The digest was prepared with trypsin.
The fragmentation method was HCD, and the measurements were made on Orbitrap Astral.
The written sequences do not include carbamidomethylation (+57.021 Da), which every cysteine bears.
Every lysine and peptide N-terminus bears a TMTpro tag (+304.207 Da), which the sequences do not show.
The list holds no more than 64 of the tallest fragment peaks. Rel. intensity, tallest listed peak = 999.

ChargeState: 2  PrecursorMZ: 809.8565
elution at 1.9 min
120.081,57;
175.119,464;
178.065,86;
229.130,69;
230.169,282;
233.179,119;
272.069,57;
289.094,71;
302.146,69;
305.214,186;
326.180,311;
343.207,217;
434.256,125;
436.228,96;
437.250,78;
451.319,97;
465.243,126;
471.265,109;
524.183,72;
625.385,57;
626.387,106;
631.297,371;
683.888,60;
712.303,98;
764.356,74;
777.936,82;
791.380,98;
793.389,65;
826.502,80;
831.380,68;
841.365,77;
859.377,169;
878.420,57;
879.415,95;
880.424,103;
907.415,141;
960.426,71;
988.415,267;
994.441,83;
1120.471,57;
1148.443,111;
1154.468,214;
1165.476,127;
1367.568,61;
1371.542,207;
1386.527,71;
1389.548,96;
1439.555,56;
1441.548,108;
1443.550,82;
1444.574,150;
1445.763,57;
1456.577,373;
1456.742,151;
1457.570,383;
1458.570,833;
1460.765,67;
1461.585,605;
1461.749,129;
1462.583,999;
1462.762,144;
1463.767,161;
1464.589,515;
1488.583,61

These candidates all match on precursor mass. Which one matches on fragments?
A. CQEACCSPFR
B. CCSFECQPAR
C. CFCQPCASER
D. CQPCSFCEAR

Option B: CCSFECQPAR.

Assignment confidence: very strong
Peak labels:
- F immonium, 120.081
- y1, 175.119
- y2-17, 229.130
- cleaved tag, 305.214
- y3-17, 326.180
- y3, 343.207
- a1, 437.250
- b1, 465.243
- y4, 471.265
- int. CSFE, 524.183
- y5, 631.297
- b3, 712.303
- a4, 831.380
- b4-18, 841.365
- b4, 859.377
- y7, 907.415
- a5, 960.426
- b5, 988.415
- y8, 994.441
- b6, 1148.443
- y9, 1154.468